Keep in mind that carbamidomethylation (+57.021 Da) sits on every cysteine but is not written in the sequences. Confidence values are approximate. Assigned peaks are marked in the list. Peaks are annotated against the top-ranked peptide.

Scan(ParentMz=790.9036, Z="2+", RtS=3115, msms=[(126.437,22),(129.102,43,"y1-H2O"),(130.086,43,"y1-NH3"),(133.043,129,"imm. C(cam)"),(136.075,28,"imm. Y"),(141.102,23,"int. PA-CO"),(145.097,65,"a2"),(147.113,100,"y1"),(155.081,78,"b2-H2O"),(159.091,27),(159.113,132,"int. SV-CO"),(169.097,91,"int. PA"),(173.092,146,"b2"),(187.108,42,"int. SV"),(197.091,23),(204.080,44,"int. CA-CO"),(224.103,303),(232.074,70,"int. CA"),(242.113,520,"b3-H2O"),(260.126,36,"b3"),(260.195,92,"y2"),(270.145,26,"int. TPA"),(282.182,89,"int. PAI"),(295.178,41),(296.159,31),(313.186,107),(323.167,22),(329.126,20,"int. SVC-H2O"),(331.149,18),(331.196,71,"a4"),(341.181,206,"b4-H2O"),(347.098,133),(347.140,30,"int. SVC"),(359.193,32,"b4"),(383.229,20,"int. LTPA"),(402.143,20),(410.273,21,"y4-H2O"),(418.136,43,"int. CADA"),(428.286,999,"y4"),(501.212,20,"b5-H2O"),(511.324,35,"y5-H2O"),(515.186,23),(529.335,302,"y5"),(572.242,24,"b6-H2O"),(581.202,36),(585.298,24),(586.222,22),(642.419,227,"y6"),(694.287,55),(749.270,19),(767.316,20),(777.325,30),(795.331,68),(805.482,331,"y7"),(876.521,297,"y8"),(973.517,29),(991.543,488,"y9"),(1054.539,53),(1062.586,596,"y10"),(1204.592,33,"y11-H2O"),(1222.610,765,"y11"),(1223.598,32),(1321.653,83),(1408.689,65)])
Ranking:
- ATSVCADAYLTPAIK, near certain
Modifications: only the fixed ones; Intensity explained: 83%; Source protein: 5-oxoprolinase (SMACR_03136, A0A8S8ZXX1); Taxon: Sordaria macrospora

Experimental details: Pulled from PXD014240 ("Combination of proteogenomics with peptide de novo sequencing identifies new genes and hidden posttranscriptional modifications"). Biological source: Sordaria macrospora. The proteins were cleaved with trypsin.